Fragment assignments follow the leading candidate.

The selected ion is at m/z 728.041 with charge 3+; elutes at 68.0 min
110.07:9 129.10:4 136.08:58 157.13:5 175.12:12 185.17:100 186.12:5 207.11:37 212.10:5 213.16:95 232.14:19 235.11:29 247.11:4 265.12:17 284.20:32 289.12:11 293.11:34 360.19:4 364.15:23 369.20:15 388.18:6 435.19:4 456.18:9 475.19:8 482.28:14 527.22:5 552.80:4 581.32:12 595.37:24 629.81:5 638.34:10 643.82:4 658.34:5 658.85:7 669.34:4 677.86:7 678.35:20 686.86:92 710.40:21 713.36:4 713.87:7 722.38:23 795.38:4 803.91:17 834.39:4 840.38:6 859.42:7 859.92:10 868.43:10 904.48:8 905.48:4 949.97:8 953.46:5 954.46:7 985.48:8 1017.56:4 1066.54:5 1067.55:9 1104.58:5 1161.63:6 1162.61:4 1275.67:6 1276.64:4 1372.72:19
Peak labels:
175.12  y1
232.14  y2
369.20  y3
482.28  y4
595.37  y5
710.40  y6
904.48  y7
1017.56  y8
1104.58  y9
552.80  y9²⁺
1161.63  y10
581.32  y10²⁺
1275.67  y11
638.34  y11²⁺
1372.72  y12
686.86  y12²⁺
722.38  y13²⁺
803.91  y14²⁺
868.43  y15²⁺
949.97  y16²⁺
985.48  y17²⁺
213.16  b2
284.20  b3
629.81  y11-NH3²⁺
677.86  y12-H2O²⁺
678.35  y12-NH3²⁺
713.87  y13-NH3²⁺
859.42  y15-H2O²⁺
859.92  y15-NH3²⁺
185.17  a2
207.11  internal-AY-CO
212.10  internal-PN
235.11  internal-AY
265.12  internal-YE-CO
293.11  internal-YE
364.15  internal-AYE
456.18  internal-YEY
527.22  internal-AYEY
110.07  Imm-H
136.08  Imm-Y
Peptide: VLAYEYAPNGSLH[Carbamidomethyl]DILHGR
ID confidence: 90%
Modifications: carbamidomethylation on H13; Formula: C98H148N28O29; Theoretical neutral mass: 2181.0967 Da; Cleavages seen: 17 of 18; Protein: Receptor-like cytoplasmic kinase 1 (CARK1, Q9LUT0); Taxon: Arabidopsis thaliana; Stretches of unproven order: V1-L2

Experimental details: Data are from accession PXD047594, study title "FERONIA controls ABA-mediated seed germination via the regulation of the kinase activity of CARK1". Origin (species): Arabidopsis thaliana. Recorded for this sample: material: immunoprecipitated protein; extract: immunoprecipitation, tryptic digest. Enzyme: trypsin. Instrument = Q Exactive HF; fragmentation = HCD.